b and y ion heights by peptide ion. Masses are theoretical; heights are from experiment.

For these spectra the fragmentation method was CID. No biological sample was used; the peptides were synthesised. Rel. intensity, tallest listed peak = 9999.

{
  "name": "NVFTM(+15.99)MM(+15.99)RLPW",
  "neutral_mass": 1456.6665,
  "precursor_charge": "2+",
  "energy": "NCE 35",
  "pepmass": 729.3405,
  "ions": [
  {"m_z": 205.097, "int": 46, "annotation": "y1+"},
  {"m_z": 214.119, "int": 27, "annotation": "b2+"},
  {"m_z": 302.150, "int": 4716, "annotation": "y2+"},
  {"m_z": 361.187, "int": 152, "annotation": "b3+"},
  {"m_z": 415.234, "int": 444, "annotation": "y3+"},
  {"m_z": 425.209, "int": 26, "annotation": "y6++"},
  {"m_z": 462.235, "int": 70, "annotation": "b4+"},
  {"m_z": 498.727, "int": 91, "annotation": "y7++"},
  {"m_z": 522.227, "int": 439, "annotation": "b8++"},
  {"m_z": 549.251, "int": 117, "annotation": "y8++"},
  {"m_z": 571.335, "int": 549, "annotation": "y4+"},
  {"m_z": 578.769, "int": 454, "annotation": "b9++"},
  {"m_z": 609.270, "int": 199, "annotation": "b5+"},
  {"m_z": 622.785, "int": 1348, "annotation": "y9++"},
  {"m_z": 627.296, "int": 2063, "annotation": "b10++"},
  {"m_z": 672.319, "int": 197, "annotation": "y10++"},
  {"m_z": 718.370, "int": 171, "annotation": "y5+"},
  {"m_z": 740.311, "int": 76, "annotation": "b6+"},
  {"m_z": 849.411, "int": 226, "annotation": "y6+"},
  {"m_z": 887.346, "int": 330, "annotation": "b7+"},
  {"m_z": 996.446, "int": 187, "annotation": "y7+"},
  {"m_z": 1043.447, "int": 728, "annotation": "b8+"},
  {"m_z": 1097.494, "int": 355, "annotation": "y8+"},
  {"m_z": 1156.531, "int": 9999, "annotation": "b9+"},
  {"m_z": 1244.562, "int": 287, "annotation": "y9+"},
  {"m_z": 1253.584, "int": 358, "annotation": "b10+"}
]
}

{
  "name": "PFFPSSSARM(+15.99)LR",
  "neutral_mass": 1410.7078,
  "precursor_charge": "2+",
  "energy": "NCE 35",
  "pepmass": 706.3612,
  "ions": [
  {"m_z": 245.128, "int": 9999, "annotation": "b2+"},
  {"m_z": 288.203, "int": 5678, "annotation": "y2+"},
  {"m_z": 375.208, "int": 1935, "annotation": "y6++"},
  {"m_z": 392.197, "int": 7441, "annotation": "b3+"},
  {"m_z": 435.238, "int": 2485, "annotation": "y3+"},
  {"m_z": 462.240, "int": 2353, "annotation": "y8++"},
  {"m_z": 489.246, "int": 2202, "annotation": "b9++"},
  {"m_z": 489.250, "int": 2202, "annotation": "b4+"},
  {"m_z": 510.766, "int": 6874, "annotation": "y9++"},
  {"m_z": 562.763, "int": 2215, "annotation": "b10++"},
  {"m_z": 576.282, "int": 8388, "annotation": "b5+"},
  {"m_z": 584.301, "int": 7904, "annotation": "y10++"},
  {"m_z": 591.340, "int": 1576, "annotation": "y4+"},
  {"m_z": 619.305, "int": 3989, "annotation": "b11++"},
  {"m_z": 657.835, "int": 4087, "annotation": "y11++"},
  {"m_z": 662.377, "int": 9218, "annotation": "y5+"},
  {"m_z": 663.314, "int": 8520, "annotation": "b6+"},
  {"m_z": 749.409, "int": 1463, "annotation": "y6+"},
  {"m_z": 750.346, "int": 1734, "annotation": "b7+"},
  {"m_z": 821.383, "int": 1748, "annotation": "b8+"},
  {"m_z": 836.441, "int": 2379, "annotation": "y7+"},
  {"m_z": 923.473, "int": 1284, "annotation": "y8+"},
  {"m_z": 977.484, "int": 5610, "annotation": "b9+"},
  {"m_z": 1020.526, "int": 3933, "annotation": "y9+"},
  {"m_z": 1124.519, "int": 6215, "annotation": "b10+"},
  {"m_z": 1167.594, "int": 1273, "annotation": "y10+"},
  {"m_z": 1237.603, "int": 8573, "annotation": "b11+"}
]
}

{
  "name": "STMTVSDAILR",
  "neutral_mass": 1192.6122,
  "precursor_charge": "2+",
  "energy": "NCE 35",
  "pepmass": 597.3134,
  "ions": [
  {"m_z": 175.119, "int": 151, "annotation": "y1+"},
  {"m_z": 189.087, "int": 181, "annotation": "b2+"},
  {"m_z": 288.203, "int": 1047, "annotation": "y2+"},
  {"m_z": 294.179, "int": 36, "annotation": "y5++"},
  {"m_z": 320.127, "int": 111, "annotation": "b3+"},
  {"m_z": 387.229, "int": 15, "annotation": "y7++"},
  {"m_z": 401.287, "int": 746, "annotation": "y3+"},
  {"m_z": 421.175, "int": 939, "annotation": "b4+"},
  {"m_z": 437.753, "int": 13, "annotation": "y8++"},
  {"m_z": 472.324, "int": 604, "annotation": "y4+"},
  {"m_z": 503.273, "int": 3947, "annotation": "y9++"},
  {"m_z": 520.244, "int": 1813, "annotation": "b5+"},
  {"m_z": 587.351, "int": 1313, "annotation": "y5+"},
  {"m_z": 607.276, "int": 141, "annotation": "b6+"},
  {"m_z": 674.383, "int": 9999, "annotation": "y6+"},
  {"m_z": 722.303, "int": 279, "annotation": "b7+"},
  {"m_z": 773.452, "int": 2734, "annotation": "y7+"},
  {"m_z": 793.340, "int": 337, "annotation": "b8+"},
  {"m_z": 874.499, "int": 2949, "annotation": "y8+"},
  {"m_z": 906.424, "int": 607, "annotation": "b9+"},
  {"m_z": 1005.540, "int": 1401, "annotation": "y9+"},
  {"m_z": 1019.508, "int": 471, "annotation": "b10+"},
  {"m_z": 1106.587, "int": 4, "annotation": "y10+"}
]
}

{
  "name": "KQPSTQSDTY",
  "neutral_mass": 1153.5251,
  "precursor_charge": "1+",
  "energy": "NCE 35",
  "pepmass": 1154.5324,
  "ions": [
  {"m_z": 354.214, "int": 29, "annotation": "b3+"},
  {"m_z": 398.156, "int": 21, "annotation": "y3+"},
  {"m_z": 441.246, "int": 49, "annotation": "b4+"},
  {"m_z": 485.188, "int": 20, "annotation": "y4+"},
  {"m_z": 542.293, "int": 252, "annotation": "b5+"},
  {"m_z": 613.246, "int": 209, "annotation": "y5+"},
  {"m_z": 670.352, "int": 355, "annotation": "b6+"},
  {"m_z": 714.294, "int": 237, "annotation": "y6+"},
  {"m_z": 757.384, "int": 208, "annotation": "b7+"},
  {"m_z": 801.326, "int": 65, "annotation": "y7+"},
  {"m_z": 872.411, "int": 2311, "annotation": "b8+"},
  {"m_z": 898.379, "int": 9999, "annotation": "y8+"},
  {"m_z": 973.458, "int": 1091, "annotation": "b9+"},
  {"m_z": 1026.438, "int": 573, "annotation": "y9+"}
]
}

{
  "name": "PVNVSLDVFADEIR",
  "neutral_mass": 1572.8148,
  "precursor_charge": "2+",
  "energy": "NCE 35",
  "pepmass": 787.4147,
  "ions": [
  {"m_z": 288.203, "int": 782, "annotation": "y2+"},
  {"m_z": 311.171, "int": 2352, "annotation": "b3+"},
  {"m_z": 410.240, "int": 2221, "annotation": "b4+"},
  {"m_z": 417.246, "int": 797, "annotation": "y3+"},
  {"m_z": 425.227, "int": 14, "annotation": "y7++"},
  {"m_z": 497.272, "int": 994, "annotation": "b5+"},
  {"m_z": 532.273, "int": 1538, "annotation": "y4+"},
  {"m_z": 539.282, "int": 8, "annotation": "y9++"},
  {"m_z": 603.310, "int": 2690, "annotation": "y5+"},
  {"m_z": 610.356, "int": 796, "annotation": "b6+"},
  {"m_z": 632.333, "int": 22, "annotation": "y11++"},
  {"m_z": 689.354, "int": 357, "annotation": "y12++"},
  {"m_z": 725.383, "int": 1981, "annotation": "b7+"},
  {"m_z": 738.888, "int": 66, "annotation": "y13++"},
  {"m_z": 750.378, "int": 5439, "annotation": "y6+"},
  {"m_z": 824.451, "int": 1649, "annotation": "b8+"},
  {"m_z": 849.446, "int": 2661, "annotation": "y7+"},
  {"m_z": 964.473, "int": 6269, "annotation": "y8+"},
  {"m_z": 971.520, "int": 931, "annotation": "b9+"},
  {"m_z": 1042.557, "int": 881, "annotation": "b10+"},
  {"m_z": 1077.557, "int": 3889, "annotation": "y9+"},
  {"m_z": 1157.584, "int": 803, "annotation": "b11+"},
  {"m_z": 1164.589, "int": 9999, "annotation": "y10+"},
  {"m_z": 1263.658, "int": 1350, "annotation": "y11+"},
  {"m_z": 1286.626, "int": 382, "annotation": "b12+"},
  {"m_z": 1377.701, "int": 3088, "annotation": "y12+"},
  {"m_z": 1399.710, "int": 355, "annotation": "b13+"},
  {"m_z": 1476.769, "int": 91, "annotation": "y13+"}
]
}

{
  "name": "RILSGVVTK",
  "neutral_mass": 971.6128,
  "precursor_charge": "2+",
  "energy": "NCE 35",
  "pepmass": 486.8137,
  "ions": [
  {"m_z": 147.113, "int": 740, "annotation": "y1+"},
  {"m_z": 248.160, "int": 3774, "annotation": "y2+"},
  {"m_z": 252.163, "int": 2, "annotation": "y5++"},
  {"m_z": 264.169, "int": 6, "annotation": "b5++"},
  {"m_z": 270.192, "int": 71, "annotation": "b2+"},
  {"m_z": 313.703, "int": 109, "annotation": "b6++"},
  {"m_z": 347.229, "int": 1185, "annotation": "y3+"},
  {"m_z": 352.221, "int": 8, "annotation": "y7++"},
  {"m_z": 363.237, "int": 166, "annotation": "b7++"},
  {"m_z": 383.277, "int": 277, "annotation": "b3+"},
  {"m_z": 408.763, "int": 17, "annotation": "y8++"},
  {"m_z": 413.761, "int": 1940, "annotation": "b8++"},
  {"m_z": 446.297, "int": 133, "annotation": "y4+"},
  {"m_z": 470.309, "int": 216, "annotation": "b4+"},
  {"m_z": 503.319, "int": 139, "annotation": "y5+"},
  {"m_z": 527.330, "int": 792, "annotation": "b5+"},
  {"m_z": 590.351, "int": 262, "annotation": "y6+"},
  {"m_z": 626.398, "int": 5102, "annotation": "b6+"},
  {"m_z": 703.435, "int": 308, "annotation": "y7+"},
  {"m_z": 725.467, "int": 9999, "annotation": "b7+"},
  {"m_z": 816.519, "int": 461, "annotation": "y8+"},
  {"m_z": 826.515, "int": 3886, "annotation": "b8+"}
]
}

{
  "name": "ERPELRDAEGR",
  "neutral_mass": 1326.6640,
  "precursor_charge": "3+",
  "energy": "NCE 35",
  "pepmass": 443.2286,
  "ions": [
  {"m_z": 175.119, "int": 69, "annotation": "y1+"},
  {"m_z": 181.095, "int": 10, "annotation": "y3++"},
  {"m_z": 216.614, "int": 27, "annotation": "y4++"},
  {"m_z": 232.140, "int": 1398, "annotation": "y2+"},
  {"m_z": 256.627, "int": 8, "annotation": "b4++"},
  {"m_z": 274.127, "int": 12, "annotation": "y5++"},
  {"m_z": 286.151, "int": 454, "annotation": "b2+"},
  {"m_z": 313.169, "int": 29, "annotation": "b5++"},
  {"m_z": 352.178, "int": 96, "annotation": "y6++"},
  {"m_z": 361.183, "int": 158, "annotation": "y3+"},
  {"m_z": 383.204, "int": 388, "annotation": "b3+"},
  {"m_z": 391.219, "int": 367, "annotation": "b6++"},
  {"m_z": 408.720, "int": 9999, "annotation": "y7++"},
  {"m_z": 432.220, "int": 786, "annotation": "y4+"},
  {"m_z": 448.733, "int": 65, "annotation": "b7++"},
  {"m_z": 473.241, "int": 104, "annotation": "y8++"},
  {"m_z": 484.251, "int": 514, "annotation": "b8++"},
  {"m_z": 512.246, "int": 4375, "annotation": "b4+"},
  {"m_z": 521.767, "int": 1776, "annotation": "y9++"},
  {"m_z": 547.247, "int": 562, "annotation": "y5+"},
  {"m_z": 548.773, "int": 2290, "annotation": "b9++"},
  {"m_z": 577.283, "int": 287, "annotation": "b10++"},
  {"m_z": 599.818, "int": 6, "annotation": "y10++"},
  {"m_z": 625.330, "int": 126, "annotation": "b5+"},
  {"m_z": 703.348, "int": 8, "annotation": "y6+"}
]
}

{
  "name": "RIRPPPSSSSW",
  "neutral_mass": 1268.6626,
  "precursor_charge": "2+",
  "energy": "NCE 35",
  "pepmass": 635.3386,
  "ions": [
  {"m_z": 205.097, "int": 768, "annotation": "y1+"},
  {"m_z": 270.192, "int": 517, "annotation": "b2+"},
  {"m_z": 292.129, "int": 1193, "annotation": "y2+"},
  {"m_z": 310.703, "int": 112, "annotation": "b5++"},
  {"m_z": 359.230, "int": 187, "annotation": "b6++"},
  {"m_z": 379.161, "int": 289, "annotation": "y3+"},
  {"m_z": 402.746, "int": 473, "annotation": "b7++"},
  {"m_z": 426.294, "int": 3774, "annotation": "b3+"},
  {"m_z": 446.262, "int": 608, "annotation": "b8++"},
  {"m_z": 466.193, "int": 222, "annotation": "y4+"},
  {"m_z": 489.778, "int": 1011, "annotation": "b9++"},
  {"m_z": 500.746, "int": 321, "annotation": "y9++"},
  {"m_z": 523.346, "int": 809, "annotation": "b4+"},
  {"m_z": 533.294, "int": 9999, "annotation": "b10++"},
  {"m_z": 553.225, "int": 266, "annotation": "y5+"},
  {"m_z": 557.288, "int": 159, "annotation": "y10++"},
  {"m_z": 620.399, "int": 1842, "annotation": "b5+"},
  {"m_z": 650.278, "int": 595, "annotation": "y6+"},
  {"m_z": 717.452, "int": 77, "annotation": "b6+"},
  {"m_z": 747.331, "int": 1274, "annotation": "y7+"},
  {"m_z": 804.484, "int": 107, "annotation": "b7+"},
  {"m_z": 844.384, "int": 8481, "annotation": "y8+"},
  {"m_z": 891.516, "int": 95, "annotation": "b8+"},
  {"m_z": 978.548, "int": 207, "annotation": "b9+"},
  {"m_z": 1000.485, "int": 564, "annotation": "y9+"},
  {"m_z": 1065.580, "int": 277, "annotation": "b10+"},
  {"m_z": 1113.569, "int": 804, "annotation": "y10+"}
]
}

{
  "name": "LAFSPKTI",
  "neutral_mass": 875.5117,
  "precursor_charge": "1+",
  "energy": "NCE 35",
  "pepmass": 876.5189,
  "ions": [
  {"m_z": 332.197, "int": 179, "annotation": "b3+"},
  {"m_z": 361.245, "int": 775, "annotation": "y3+"},
  {"m_z": 419.229, "int": 115, "annotation": "b4+"},
  {"m_z": 458.297, "int": 8212, "annotation": "y4+"},
  {"m_z": 516.282, "int": 529, "annotation": "b5+"},
  {"m_z": 545.329, "int": 2372, "annotation": "y5+"},
  {"m_z": 644.377, "int": 2390, "annotation": "b6+"},
  {"m_z": 692.398, "int": 2524, "annotation": "y6+"},
  {"m_z": 745.424, "int": 9999, "annotation": "b7+"},
  {"m_z": 763.435, "int": 1333, "annotation": "y7+"}
]
}

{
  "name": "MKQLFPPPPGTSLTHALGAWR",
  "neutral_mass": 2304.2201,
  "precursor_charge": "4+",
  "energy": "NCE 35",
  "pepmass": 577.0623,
  "ions": [
  {"m_z": 175.119, "int": 38, "annotation": "y1+"},
  {"m_z": 181.103, "int": 15, "annotation": "y2++"},
  {"m_z": 245.132, "int": 39, "annotation": "y4++"},
  {"m_z": 251.146, "int": 13, "annotation": "b4++"},
  {"m_z": 260.143, "int": 49, "annotation": "b2+"},
  {"m_z": 270.817, "int": 26, "annotation": "y7+++"},
  {"m_z": 324.681, "int": 71, "annotation": "b5++"},
  {"m_z": 337.193, "int": 11, "annotation": "y6++"},
  {"m_z": 342.194, "int": 25, "annotation": "y9+++"},
  {"m_z": 361.198, "int": 43, "annotation": "y2+"},
  {"m_z": 371.205, "int": 49, "annotation": "y10+++"},
  {"m_z": 373.207, "int": 304, "annotation": "b6++"},
  {"m_z": 388.201, "int": 44, "annotation": "b3+"},
  {"m_z": 404.888, "int": 64, "annotation": "y11+++"},
  {"m_z": 405.722, "int": 39, "annotation": "y7++"},
  {"m_z": 421.733, "int": 730, "annotation": "b7++"},
  {"m_z": 423.895, "int": 28, "annotation": "y12+++"},
  {"m_z": 432.235, "int": 70, "annotation": "y3+"},
  {"m_z": 456.246, "int": 321, "annotation": "y13+++"},
  {"m_z": 456.246, "int": 321, "annotation": "y8++"},
  {"m_z": 470.260, "int": 767, "annotation": "b8++"},
  {"m_z": 488.597, "int": 410, "annotation": "y14+++"},
  {"m_z": 489.257, "int": 108, "annotation": "y4+"},
  {"m_z": 501.285, "int": 327, "annotation": "b4+"},
  {"m_z": 512.788, "int": 187, "annotation": "y9++"},
  {"m_z": 520.948, "int": 778, "annotation": "y15+++"},
  {"m_z": 547.297, "int": 311, "annotation": "b10++"},
  {"m_z": 553.298, "int": 9999, "annotation": "y16+++"},
  {"m_z": 568.636, "int": 820, "annotation": "b16+++"},
  {"m_z": 602.321, "int": 877, "annotation": "y17+++"},
  {"m_z": 602.341, "int": 877, "annotation": "y5+"},
  {"m_z": 606.828, "int": 113, "annotation": "y11++"},
  {"m_z": 625.338, "int": 66, "annotation": "b18+++"},
  {"m_z": 635.339, "int": 386, "annotation": "y12++"},
  {"m_z": 640.016, "int": 82, "annotation": "y18+++"},
  {"m_z": 641.337, "int": 67, "annotation": "b12++"},
  {"m_z": 648.354, "int": 2223, "annotation": "b5+"},
  {"m_z": 673.378, "int": 428, "annotation": "y6+"},
  {"m_z": 682.702, "int": 198, "annotation": "y19+++"},
  {"m_z": 683.865, "int": 2309, "annotation": "y13++"},
  {"m_z": 711.043, "int": 53, "annotation": "b20+++"},
  {"m_z": 725.401, "int": 363, "annotation": "y20+++"},
  {"m_z": 732.391, "int": 1695, "annotation": "y14++"},
  {"m_z": 745.407, "int": 242, "annotation": "b6+"},
  {"m_z": 748.403, "int": 58, "annotation": "b14++"},
  {"m_z": 780.918, "int": 1692, "annotation": "y15++"},
  {"m_z": 810.437, "int": 32, "annotation": "y7+"},
  {"m_z": 816.932, "int": 32, "annotation": "b15++"},
  {"m_z": 829.444, "int": 739, "annotation": "y16++"},
  {"m_z": 842.459, "int": 83, "annotation": "b7+"},
  {"m_z": 852.451, "int": 38, "annotation": "b16++"},
  {"m_z": 911.485, "int": 21, "annotation": "y8+"},
  {"m_z": 937.503, "int": 9, "annotation": "b18++"},
  {"m_z": 939.512, "int": 15, "annotation": "b8+"},
  {"m_z": 959.520, "int": 13, "annotation": "y18++"},
  {"m_z": 973.022, "int": 29, "annotation": "b19++"},
  {"m_z": 1023.550, "int": 22, "annotation": "y19++"},
  {"m_z": 1024.569, "int": 14, "annotation": "y9+"},
  {"m_z": 1036.565, "int": 3, "annotation": "b9+"},
  {"m_z": 1111.601, "int": 6, "annotation": "y10+"}
]
}

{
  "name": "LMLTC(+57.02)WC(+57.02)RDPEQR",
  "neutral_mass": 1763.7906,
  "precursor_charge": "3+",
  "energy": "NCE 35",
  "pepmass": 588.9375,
  "ions": [
  {"m_z": 175.119, "int": 228, "annotation": "y1+"},
  {"m_z": 245.132, "int": 732, "annotation": "b2+"},
  {"m_z": 265.140, "int": 135, "annotation": "y4++"},
  {"m_z": 303.178, "int": 690, "annotation": "y2+"},
  {"m_z": 358.216, "int": 303, "annotation": "b3+"},
  {"m_z": 400.704, "int": 170, "annotation": "y6++"},
  {"m_z": 432.220, "int": 294, "annotation": "y3+"},
  {"m_z": 459.264, "int": 348, "annotation": "b4+"},
  {"m_z": 480.719, "int": 214, "annotation": "y7++"},
  {"m_z": 529.273, "int": 873, "annotation": "y4+"},
  {"m_z": 561.256, "int": 2812, "annotation": "b8++"},
  {"m_z": 573.759, "int": 896, "annotation": "y8++"},
  {"m_z": 618.770, "int": 225, "annotation": "b9++"},
  {"m_z": 619.294, "int": 381, "annotation": "b5+"},
  {"m_z": 644.300, "int": 105, "annotation": "y5+"},
  {"m_z": 653.774, "int": 477, "annotation": "y9++"},
  {"m_z": 667.296, "int": 99, "annotation": "b10++"},
  {"m_z": 704.298, "int": 2375, "annotation": "y10++"},
  {"m_z": 760.840, "int": 9999, "annotation": "y11++"},
  {"m_z": 795.847, "int": 250, "annotation": "b12++"},
  {"m_z": 800.401, "int": 118, "annotation": "y6+"},
  {"m_z": 805.374, "int": 129, "annotation": "b6+"},
  {"m_z": 826.361, "int": 721, "annotation": "y12++"},
  {"m_z": 960.432, "int": 72, "annotation": "y7+"},
  {"m_z": 965.404, "int": 562, "annotation": "b7+"},
  {"m_z": 1236.532, "int": 10, "annotation": "b9+"},
  {"m_z": 1306.542, "int": 8, "annotation": "y9+"}
]
}